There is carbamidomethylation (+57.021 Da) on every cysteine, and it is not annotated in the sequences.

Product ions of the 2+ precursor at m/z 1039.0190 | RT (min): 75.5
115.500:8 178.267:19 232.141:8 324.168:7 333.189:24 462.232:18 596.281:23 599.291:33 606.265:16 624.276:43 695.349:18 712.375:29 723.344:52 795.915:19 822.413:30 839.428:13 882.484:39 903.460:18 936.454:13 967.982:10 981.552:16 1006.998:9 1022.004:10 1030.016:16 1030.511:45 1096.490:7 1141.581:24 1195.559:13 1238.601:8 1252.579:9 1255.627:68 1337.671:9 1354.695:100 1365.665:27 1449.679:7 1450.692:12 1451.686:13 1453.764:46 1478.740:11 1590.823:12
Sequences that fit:
- AAEGASHVVNCVGILHETGR [0.99]
Calculated mass: 2076.0171 Da
Error: +3.1 ppm
Explained intensity: 91%
Backbone bonds with an ion: 16 of 19
Protein's organism: Rhizobium etli
Residues the ladder does not order: G4-A5, G19-R20
Fragment ions:
115.500 8 none
178.267 19 none
232.141 8 y(2)
324.168 7 int SHV
333.189 24 y(3)
462.232 18 y(4)
596.281 23 a(7)
599.291 33 y(5)
606.265 16 b(7)-H2O
624.276 43 b(7)
695.349 18 y(6)-NH3
712.375 29 y(6)
723.344 52 b(8)
795.915 19 y(14)++
822.413 30 b(9)
839.428 13 y(15)++
882.484 39 y(8)
903.460 18 y(17)++
936.454 13 b(10)
967.982 10 y(18)++
981.552 16 y(9)
1006.998 9 none
1022.004 10 none
1030.016 16 precursor-H2O++
1030.511 45 precursor-NH3++
1096.490 7 b(11)
1141.581 24 y(10)
1195.559 13 b(12)
1238.601 8 y(11)-NH3
1252.579 9 b(13)
1255.627 68 y(11)
1337.671 9 y(12)-NH3
1354.695 100 y(12)
1365.665 27 b(14)
1449.679 7 none
1450.692 12 none
1451.686 13 none
1453.764 46 y(13)
1478.740 11 b(15)
1590.823 12 y(14)

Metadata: Sampled organism(s): Rhizobium etli CFN 42. Conditions of this sample: strain: CFN42; material: bacteroids from root nodules; setting: symbiosis with Phaseolus vulgaris; time: 18 days post-inoculation. Digestion enzyme: trypsin. The instrument in this experiment was LTQ; ions were fragmented by HCD.